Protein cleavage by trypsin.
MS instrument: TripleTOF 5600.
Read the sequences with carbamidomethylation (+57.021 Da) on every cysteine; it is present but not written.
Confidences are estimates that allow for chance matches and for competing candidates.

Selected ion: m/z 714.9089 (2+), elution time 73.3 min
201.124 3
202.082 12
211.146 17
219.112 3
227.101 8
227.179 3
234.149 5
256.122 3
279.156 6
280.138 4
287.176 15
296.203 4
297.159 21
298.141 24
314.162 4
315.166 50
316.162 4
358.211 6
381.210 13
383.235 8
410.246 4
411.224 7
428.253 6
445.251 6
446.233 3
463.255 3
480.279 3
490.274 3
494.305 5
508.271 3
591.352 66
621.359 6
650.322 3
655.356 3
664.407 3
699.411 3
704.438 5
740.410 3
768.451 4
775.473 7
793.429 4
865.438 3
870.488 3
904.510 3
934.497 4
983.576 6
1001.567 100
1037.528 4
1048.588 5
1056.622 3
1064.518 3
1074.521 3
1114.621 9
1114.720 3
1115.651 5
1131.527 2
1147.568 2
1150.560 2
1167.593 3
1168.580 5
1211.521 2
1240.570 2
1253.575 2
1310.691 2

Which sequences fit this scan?
NSLLPEAIPLFSK
Chance of being right: 0.99

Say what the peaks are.
234.149,y2
381.210,y3
494.305,y4
591.352,y5
704.438,y6
775.473,y7
904.510,y8
1001.567,y9
202.082,b2
315.166,b3
428.253,b4
1048.588,b10
297.159,b3-18
298.141,b3-17
410.246,b4-18
411.224,b4-17
508.271,b5-17
287.176,a3
201.124,internal-SL
211.146,internal-LP
227.101,internal-PE
358.211,internal-PLF
621.359,internal-PEAIPL

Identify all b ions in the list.
b2, b3, b4 and b10.

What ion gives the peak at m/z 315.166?
It is b3 at m/z 315.166: the first 3 residues (NSL), charge 1+.